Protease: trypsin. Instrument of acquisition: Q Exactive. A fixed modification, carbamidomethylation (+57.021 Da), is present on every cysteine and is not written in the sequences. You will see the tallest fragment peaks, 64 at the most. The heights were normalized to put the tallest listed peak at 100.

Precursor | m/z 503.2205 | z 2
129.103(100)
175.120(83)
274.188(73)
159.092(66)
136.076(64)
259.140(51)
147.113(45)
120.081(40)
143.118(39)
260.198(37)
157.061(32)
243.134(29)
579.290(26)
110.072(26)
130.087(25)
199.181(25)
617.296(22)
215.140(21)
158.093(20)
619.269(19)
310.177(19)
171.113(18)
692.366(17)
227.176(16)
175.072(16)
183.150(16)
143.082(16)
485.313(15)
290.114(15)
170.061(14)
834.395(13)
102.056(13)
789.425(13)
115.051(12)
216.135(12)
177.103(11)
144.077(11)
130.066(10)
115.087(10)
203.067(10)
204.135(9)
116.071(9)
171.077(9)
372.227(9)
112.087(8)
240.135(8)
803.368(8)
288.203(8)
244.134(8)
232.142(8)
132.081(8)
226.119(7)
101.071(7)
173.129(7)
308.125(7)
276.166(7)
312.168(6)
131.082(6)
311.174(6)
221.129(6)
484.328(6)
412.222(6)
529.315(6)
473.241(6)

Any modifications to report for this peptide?
No, nothing to report.

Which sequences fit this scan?
1) SDWGSYYK (confidence 0.99)

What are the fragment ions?
y1-H2O 129.103, y1-NH3 130.087, Y immonium 136.076, y1 147.113, W immonium 159.092, a2 175.072, b2 203.067, int GSY-H2O 290.114, int GSY 308.125, y2 310.177, y3 473.241, y5 617.296, y6 803.368

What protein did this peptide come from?
Proteasome regulatory particle subunit (rpn-9, Q7S4V3), residues 171 to 178.